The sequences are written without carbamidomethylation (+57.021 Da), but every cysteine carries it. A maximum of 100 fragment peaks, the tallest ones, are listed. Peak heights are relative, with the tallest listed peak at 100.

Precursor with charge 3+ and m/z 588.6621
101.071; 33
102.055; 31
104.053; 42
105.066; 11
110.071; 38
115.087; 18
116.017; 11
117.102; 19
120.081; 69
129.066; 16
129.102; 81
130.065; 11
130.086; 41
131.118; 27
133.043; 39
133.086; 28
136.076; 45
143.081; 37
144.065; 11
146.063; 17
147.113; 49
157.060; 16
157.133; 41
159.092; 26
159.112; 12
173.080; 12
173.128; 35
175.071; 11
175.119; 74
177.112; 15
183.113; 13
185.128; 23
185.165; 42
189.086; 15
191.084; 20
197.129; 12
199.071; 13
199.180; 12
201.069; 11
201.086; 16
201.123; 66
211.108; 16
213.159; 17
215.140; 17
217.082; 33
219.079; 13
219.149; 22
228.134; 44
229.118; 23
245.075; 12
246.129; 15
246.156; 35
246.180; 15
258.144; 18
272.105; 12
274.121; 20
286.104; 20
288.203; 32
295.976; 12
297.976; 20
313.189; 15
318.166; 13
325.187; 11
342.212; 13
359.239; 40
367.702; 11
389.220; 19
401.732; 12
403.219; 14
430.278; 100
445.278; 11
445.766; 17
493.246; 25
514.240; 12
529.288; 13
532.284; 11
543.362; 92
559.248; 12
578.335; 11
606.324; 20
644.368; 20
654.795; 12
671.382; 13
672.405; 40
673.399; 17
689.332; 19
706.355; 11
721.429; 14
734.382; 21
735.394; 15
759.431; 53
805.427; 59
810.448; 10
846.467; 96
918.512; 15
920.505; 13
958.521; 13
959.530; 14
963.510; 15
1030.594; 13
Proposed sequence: VQQHLQALSSELAIAR
P(correct): 0.99
Alternative assignments: none found
Mods: none; Molecular formula: C76H130N24O24; Theoretical neutral mass: 1762.9690 Da; Error: -2.6 ppm; Explained intensity: 35%; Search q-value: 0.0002; Protein: Moesin isoform X1 (LOC106567791, A0A1S3LQ61); Residues whose order the peaks leave open: V1-Q2, Q3-H4, L5-Q6
Identified fragments:
| m/z | ion |
|---|---|
| 101.07 | Imm-Q |
| 102.06 | Imm-E |
| 110.07 | Imm-H |
| 175.12 | y1 |
| 211.11 | b2-NH3 |
| 228.13 | b2 |
| 246.16 | y2 |
| 313.19 | internal LQA |
| 342.21 | y3-NH3 |
| 359.24 | y3 |
| 367.70 | b6++ |
| 403.22 | b7++ |
| 430.28 | y4 |
| 493.25 | b4 |
| 543.36 | y5 |
| 672.41 | y6 |
| 734.38 | b6 |
| 759.43 | y7 |
| 805.43 | b7 |
| 846.47 | y8 |
| 918.51 | b8 |
| 1030.59 | y10 |

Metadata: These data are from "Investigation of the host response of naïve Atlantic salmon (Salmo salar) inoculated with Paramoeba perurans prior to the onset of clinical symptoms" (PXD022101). Sampled organism(s): Salmo salar. Experimental condition: material: blood serum. The proteins had been digested by trypsin. The instrument was Q Exactive, and the fragmentation method was HCD.